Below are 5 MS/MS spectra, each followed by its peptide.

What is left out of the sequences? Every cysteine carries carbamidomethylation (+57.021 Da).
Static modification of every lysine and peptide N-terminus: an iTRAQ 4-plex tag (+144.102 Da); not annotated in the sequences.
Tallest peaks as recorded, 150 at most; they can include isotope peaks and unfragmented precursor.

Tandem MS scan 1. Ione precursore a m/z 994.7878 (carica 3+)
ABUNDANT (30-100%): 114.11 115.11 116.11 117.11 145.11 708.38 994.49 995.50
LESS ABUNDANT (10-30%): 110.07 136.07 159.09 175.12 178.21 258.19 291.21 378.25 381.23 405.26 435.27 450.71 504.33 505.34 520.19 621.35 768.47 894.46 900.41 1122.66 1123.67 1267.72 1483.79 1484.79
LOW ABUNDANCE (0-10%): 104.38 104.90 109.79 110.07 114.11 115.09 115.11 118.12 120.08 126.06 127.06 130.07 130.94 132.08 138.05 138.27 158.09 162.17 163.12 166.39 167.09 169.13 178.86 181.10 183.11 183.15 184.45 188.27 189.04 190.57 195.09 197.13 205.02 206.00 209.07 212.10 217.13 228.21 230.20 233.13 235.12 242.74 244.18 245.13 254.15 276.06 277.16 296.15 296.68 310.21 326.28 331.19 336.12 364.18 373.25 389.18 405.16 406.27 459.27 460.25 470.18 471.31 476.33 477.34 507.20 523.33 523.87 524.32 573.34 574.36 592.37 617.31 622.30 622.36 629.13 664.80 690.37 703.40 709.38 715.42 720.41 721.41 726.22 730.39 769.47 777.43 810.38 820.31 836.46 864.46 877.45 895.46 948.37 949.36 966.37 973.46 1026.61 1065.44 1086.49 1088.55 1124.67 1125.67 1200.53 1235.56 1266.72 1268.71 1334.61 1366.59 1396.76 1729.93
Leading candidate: VHPFCDWNQVYGDMGHWSWGSK at M+1
Posterior probability: 99%
Calculated monoisotopic mass: 2980.3417 Da
Explained intensity: 48%
Bond coverage: 14 of 21
Peak annotations: y1 +K = 291.21; y2 +S = 378.25; y3 +G = 435.27; y4 +W = 621.35; y5 +S = 708.38; y6 +W = 894.46; y8 +GH = 1088.55; y10 +DM = 1334.61; b1 +V = 244.18; b2 +H = 381.23; b6 = 900.41; b6++ = 450.71; b7 +W = 1086.49; b8 +N = 1200.53; b9++ +Q = 664.80; y5-H2O = 690.37; int YGD = 336.12; int PFC = 405.16; int PFCD = 520.19; int PFCDWN = 820.31; H immonium = 110.07; F immonium = 120.08; Y immonium = 136.07; W immonium = 159.09; intact tag = 145.11; reporter ion = 114.11; reporter ion = 114.11; reporter ion = 115.11; reporter ion = 115.11; reporter ion = 116.11; reporter ion = 117.11; reporter ion isotope = 118.12; y5 isotope = 709.38; y6 isotope = 895.46

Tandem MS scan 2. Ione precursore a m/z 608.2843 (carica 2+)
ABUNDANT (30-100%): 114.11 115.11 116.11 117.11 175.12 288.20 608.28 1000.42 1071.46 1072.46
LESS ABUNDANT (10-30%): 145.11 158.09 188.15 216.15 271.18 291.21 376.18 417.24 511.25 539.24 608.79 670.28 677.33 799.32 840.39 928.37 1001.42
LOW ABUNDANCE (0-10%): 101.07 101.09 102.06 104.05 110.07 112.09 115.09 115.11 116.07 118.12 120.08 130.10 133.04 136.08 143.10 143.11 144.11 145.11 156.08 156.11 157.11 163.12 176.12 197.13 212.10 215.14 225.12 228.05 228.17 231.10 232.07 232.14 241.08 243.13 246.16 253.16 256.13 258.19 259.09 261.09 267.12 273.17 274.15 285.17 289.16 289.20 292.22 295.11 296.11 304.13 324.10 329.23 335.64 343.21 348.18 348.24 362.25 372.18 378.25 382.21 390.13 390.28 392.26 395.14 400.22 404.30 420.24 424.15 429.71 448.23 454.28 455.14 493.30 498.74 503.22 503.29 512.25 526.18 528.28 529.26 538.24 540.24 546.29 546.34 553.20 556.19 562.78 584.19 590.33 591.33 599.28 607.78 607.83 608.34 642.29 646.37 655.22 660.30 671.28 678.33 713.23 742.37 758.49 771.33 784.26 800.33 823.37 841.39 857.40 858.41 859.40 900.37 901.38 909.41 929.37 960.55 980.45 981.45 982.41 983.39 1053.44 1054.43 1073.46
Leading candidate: ACYMEELR
Posterior probability: 99%
Calculated monoisotopic mass: 1214.5546 Da
Precursor mass error: -0.4 ppm
Explained intensity: 74%
Bond coverage: 7 of 7
Peak annotations: y1 +R = 175.12; y2 +L = 288.20; y3 +E = 417.24; y4 +E = 546.29; y5 +M = 677.33; y6 +Y = 840.39; y7 +C = 1000.42; b1 +A = 216.15; b2 +C = 376.18; b3 +Y = 539.24; b4 +M = 670.28; b5 +E = 799.32; b6 +E = 928.37; y1-H2O = 157.11; y1-NH3 = 158.09; y2-NH3 = 271.18; y3-NH3 = 400.22; y4-H2O = 528.28; y4-NH3 = 529.26; y5-NH3 = 660.30; y6-NH3 = 823.37; y7-H2O = 982.41; y7-NH3 = 983.39; a1 = 188.15; a2 = 348.18; a3 = 511.25; a4 = 642.29; a5 = 771.33; a6 = 900.37; parent-H2O++ = 599.28; parent++ = 608.28; int EL-CO = 215.14; int EL-H2O = 225.12; int EE-CO = 231.10; int EE-H2O = 241.08; int EL = 243.13; int EE = 259.09; int ME = 261.09; int YM-CO = 267.12; int YM = 295.11; int CY-CO = 296.11; int CY = 324.10; int EEL = 372.18; int MEE = 390.13; int YME = 424.15; int CYM = 455.14; int MEEL = 503.22; int YMEE = 553.20; int CYME = 584.19; E immonium = 102.06; M immonium = 104.05; R-NH3 immonium = 112.09; C(cam) immonium = 133.04; Y immonium = 136.08; intact tag = 145.11; reporter ion = 114.11; reporter ion = 115.11; reporter ion = 115.11; reporter ion = 116.11; reporter ion = 117.11; reporter ion isotope = 118.12; y1 isotope = 176.12; y2 isotope = 289.20; a3 isotope = 512.25; b3 isotope = 540.24; parent++ isotope = 608.79; b4 isotope = 671.28; y5 isotope = 678.33; b5 isotope = 800.33; y6 isotope = 841.39; a6 isotope = 901.38; b6 isotope = 929.37; y7 isotope = 1001.42

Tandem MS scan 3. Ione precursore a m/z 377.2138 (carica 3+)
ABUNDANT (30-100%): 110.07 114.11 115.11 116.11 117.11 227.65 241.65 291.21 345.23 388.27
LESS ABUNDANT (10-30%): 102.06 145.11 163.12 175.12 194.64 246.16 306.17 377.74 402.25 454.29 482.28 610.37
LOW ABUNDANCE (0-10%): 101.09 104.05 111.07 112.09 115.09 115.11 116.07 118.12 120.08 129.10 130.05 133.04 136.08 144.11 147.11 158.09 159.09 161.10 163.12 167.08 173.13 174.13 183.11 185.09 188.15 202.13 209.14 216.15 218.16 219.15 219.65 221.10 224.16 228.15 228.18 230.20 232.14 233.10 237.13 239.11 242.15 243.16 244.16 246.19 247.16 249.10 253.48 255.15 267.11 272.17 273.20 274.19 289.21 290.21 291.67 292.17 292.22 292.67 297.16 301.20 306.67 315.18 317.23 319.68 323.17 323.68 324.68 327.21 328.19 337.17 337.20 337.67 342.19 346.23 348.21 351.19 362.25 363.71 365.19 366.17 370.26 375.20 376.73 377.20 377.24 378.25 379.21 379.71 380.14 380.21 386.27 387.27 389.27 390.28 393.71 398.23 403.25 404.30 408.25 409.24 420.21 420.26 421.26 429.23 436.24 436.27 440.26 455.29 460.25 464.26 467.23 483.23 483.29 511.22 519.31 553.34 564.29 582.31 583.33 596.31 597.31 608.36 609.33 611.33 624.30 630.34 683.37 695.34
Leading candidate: TVHEMPK
Posterior probability: 95%
Calculated monoisotopic mass: 1128.6205 Da
Precursor mass error: -0.8 ppm
Explained intensity: 70%
Bond coverage: 6 of 6
Species: Mus musculus
Peak annotations: y1 +K = 291.21; y2 +P = 388.27; y2++ = 194.64; y3 +M = 519.31; b1 +T = 246.16; b2 +V = 345.23; b3 +H = 482.28; b3++ = 241.65; b4 +E = 611.33; b4++ = 306.17; b6++ +MP = 420.21; y1-H2O = 273.20; y1-NH3 = 274.19; y2-H2O = 370.26; y4-H2O = 630.34; b2-H2O = 327.21; b4-H2O++ = 297.16; a1 = 218.16; a2 = 317.23; a3 = 454.29; a4 = 583.33; int VH-CO = 209.14; int VH = 237.13; int HE-CO = 239.11; int HE-H2O = 249.10; int HE = 267.11; int VHE = 366.17; E immonium = 102.06; M immonium = 104.05; H immonium = 110.07; intact tag = 145.11; reporter ion = 114.11; reporter ion = 115.11; reporter ion = 115.11; reporter ion = 116.11; reporter ion = 117.11; H immonium isotope = 111.07; reporter ion isotope = 118.12; b3++ isotope = 242.15; b1 isotope = 247.16; y1 isotope = 292.22; b4++ isotope = 306.67; b2 isotope = 346.23; y2 isotope = 389.27; a3 isotope = 455.29; b3 isotope = 483.29

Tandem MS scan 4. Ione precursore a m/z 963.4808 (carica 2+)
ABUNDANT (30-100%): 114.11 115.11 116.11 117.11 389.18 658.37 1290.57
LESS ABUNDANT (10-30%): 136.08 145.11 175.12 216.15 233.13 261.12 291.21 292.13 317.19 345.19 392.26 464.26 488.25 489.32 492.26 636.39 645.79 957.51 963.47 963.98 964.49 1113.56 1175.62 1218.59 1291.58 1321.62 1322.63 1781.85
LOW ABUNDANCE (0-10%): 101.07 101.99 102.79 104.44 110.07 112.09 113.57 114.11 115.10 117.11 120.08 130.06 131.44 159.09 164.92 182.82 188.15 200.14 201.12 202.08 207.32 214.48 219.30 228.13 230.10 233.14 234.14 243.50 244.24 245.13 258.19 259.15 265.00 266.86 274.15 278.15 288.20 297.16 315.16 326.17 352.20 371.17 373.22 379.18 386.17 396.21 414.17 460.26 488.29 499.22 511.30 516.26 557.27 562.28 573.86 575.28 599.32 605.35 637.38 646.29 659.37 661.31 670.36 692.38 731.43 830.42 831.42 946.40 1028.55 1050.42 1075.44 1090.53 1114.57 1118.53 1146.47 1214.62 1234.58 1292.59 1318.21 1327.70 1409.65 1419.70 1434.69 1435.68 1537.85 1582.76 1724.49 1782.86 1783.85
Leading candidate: AEFLSFQEGDFPTK with a sodium ion in place of a proton (+21.982 Da); the site is not settled
Posterior probability: 90%
Species: Mus musculus
Peak annotations: y1 +K = 291.21; y2 +T = 392.26; y3 +P = 489.32; y4 +F = 636.39; y6 +GD[Cation:Na] = 830.42; y9 +FQE = 1234.58; y10 +S = 1321.62; y10++ = 661.31; y11 +L = 1434.69; b1 +A = 216.15; b2 +E = 345.19; b3 +F = 492.26; b4 +L = 605.35; b5 +S = 692.38; b10 = 1290.57; a1 = 188.15; a2 = 317.19; a3 = 464.26; Q immonium = 101.07; F immonium = 120.08; intact tag = 145.11; reporter ion = 114.11; reporter ion = 114.11; reporter ion = 115.10; reporter ion = 115.11; reporter ion = 116.11; reporter ion = 117.11; reporter ion = 117.11; y4 isotope = 637.38; y6 isotope = 831.42; b10 isotope = 1291.58; b10 2nd isotope = 1292.59; y10 isotope = 1322.63

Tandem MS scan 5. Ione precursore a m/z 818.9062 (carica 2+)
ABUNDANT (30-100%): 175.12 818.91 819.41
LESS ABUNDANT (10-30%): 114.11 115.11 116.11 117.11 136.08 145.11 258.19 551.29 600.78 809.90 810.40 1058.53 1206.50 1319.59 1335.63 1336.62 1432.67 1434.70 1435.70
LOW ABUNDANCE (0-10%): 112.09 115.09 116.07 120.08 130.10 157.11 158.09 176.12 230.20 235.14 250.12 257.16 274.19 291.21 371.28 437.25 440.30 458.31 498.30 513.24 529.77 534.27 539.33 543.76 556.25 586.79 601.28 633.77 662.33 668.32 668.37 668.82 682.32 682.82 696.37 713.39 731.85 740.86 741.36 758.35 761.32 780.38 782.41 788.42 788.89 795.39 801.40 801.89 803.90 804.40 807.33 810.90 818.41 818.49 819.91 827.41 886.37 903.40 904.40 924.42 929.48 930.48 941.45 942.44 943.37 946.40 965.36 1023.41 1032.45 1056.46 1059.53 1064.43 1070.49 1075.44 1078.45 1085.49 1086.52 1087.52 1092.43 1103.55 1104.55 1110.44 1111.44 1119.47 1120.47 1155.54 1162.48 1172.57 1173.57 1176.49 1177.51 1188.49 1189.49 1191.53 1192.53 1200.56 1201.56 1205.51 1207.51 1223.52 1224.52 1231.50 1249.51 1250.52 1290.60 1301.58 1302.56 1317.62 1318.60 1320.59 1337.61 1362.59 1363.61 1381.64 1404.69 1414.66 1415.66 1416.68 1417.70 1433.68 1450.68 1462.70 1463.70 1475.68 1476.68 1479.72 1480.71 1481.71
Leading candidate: LISSENFENYVR + a sodium ion in place of a proton (+21.982 Da) (site open)
Posterior probability: 90%
Peak annotations: y1 +R = 175.12; y2 +V = 274.19; y3 +Y = 437.25; y4 +N = 551.29; y6 +FE = 827.41; y7 +N = 941.45; y10++ +SSE[Cation:Na] = 633.77; b1 +L = 258.19; b2 +I = 371.28; b3 +S = 458.31; b5 +SE[Cation:Na] = 696.37; b8 +NFE = 1086.52; b9 +N = 1200.56; b11 +YV = 1462.70; y1-H2O = 157.11; y1-NH3 = 158.09; y2-NH3 = 257.16; y4-NH3 = 534.27; y5-H2O = 662.33; y7-NH3 = 924.42; y8-NH3 = 1075.44; y9-NH3 = 1162.48; y10-NH3 = 1249.51; y11-NH3 = 1362.59; b3-H2O = 440.30; a1 = 230.20; a5 = 668.37; a8 = 1058.53; a9 = 1172.57; a11 = 1434.70; parent-H2O++ = 809.90; parent++ = 818.91; R-NH3 immonium = 112.09; F immonium = 120.08; Y immonium = 136.08; intact tag = 145.11; reporter ion = 114.11; reporter ion = 115.11; reporter ion = 116.11; reporter ion = 117.11; y1 isotope = 176.12; parent-H2O++ isotope = 810.40; parent-H2O++ 2nd isotope = 810.90; parent++ isotope = 819.41; parent++ 2nd isotope = 819.91; a8 isotope = 1059.53; b8 isotope = 1087.52; a9 isotope = 1173.57; b9 isotope = 1201.56; y10-NH3 isotope = 1250.52; a11 isotope = 1435.70; b11 isotope = 1463.70

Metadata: The sample was prepared from Mus musculus. Proteolytic enzyme: trypsin. The measurements were made on Q Exactive.